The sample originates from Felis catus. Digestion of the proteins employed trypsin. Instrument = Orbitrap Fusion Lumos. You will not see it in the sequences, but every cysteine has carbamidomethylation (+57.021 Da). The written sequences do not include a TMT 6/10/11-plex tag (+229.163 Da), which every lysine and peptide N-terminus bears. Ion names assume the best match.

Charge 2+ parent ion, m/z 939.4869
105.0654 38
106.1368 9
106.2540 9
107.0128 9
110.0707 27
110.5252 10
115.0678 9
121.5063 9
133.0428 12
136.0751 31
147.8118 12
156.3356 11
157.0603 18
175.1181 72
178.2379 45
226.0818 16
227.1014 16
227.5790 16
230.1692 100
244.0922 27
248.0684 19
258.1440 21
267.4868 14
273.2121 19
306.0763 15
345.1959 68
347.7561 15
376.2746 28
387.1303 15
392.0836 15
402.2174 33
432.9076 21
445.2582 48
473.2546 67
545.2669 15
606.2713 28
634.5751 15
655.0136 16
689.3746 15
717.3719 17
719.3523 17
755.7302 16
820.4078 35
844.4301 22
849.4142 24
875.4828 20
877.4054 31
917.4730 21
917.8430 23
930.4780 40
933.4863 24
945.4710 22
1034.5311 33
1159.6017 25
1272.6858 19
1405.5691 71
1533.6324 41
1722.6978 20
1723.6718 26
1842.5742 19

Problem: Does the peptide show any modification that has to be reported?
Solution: No modifications to list.

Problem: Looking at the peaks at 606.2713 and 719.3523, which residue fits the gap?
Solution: Difference 113.0810, in line with leucine or isoleucine (L/I) (residue mass 113.0841).

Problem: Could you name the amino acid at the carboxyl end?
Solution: R, that is, arginine.

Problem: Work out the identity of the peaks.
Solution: 230.1692 = intact tag; 175.1181 = y1; 345.1959 = b1; 930.4780 = precursor-18^2; 820.4078 = b5; 1034.5311 = b7; 606.2713 = b3; 1159.6017 = y10; 933.4863 = b6; 844.4301 = y7; 945.4710 = y8; 1272.6858 = y11; 719.3523 = b4; 133.0428 = imm(C(cam))

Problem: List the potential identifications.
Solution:
1. DTCLTITPTVWGER, 99%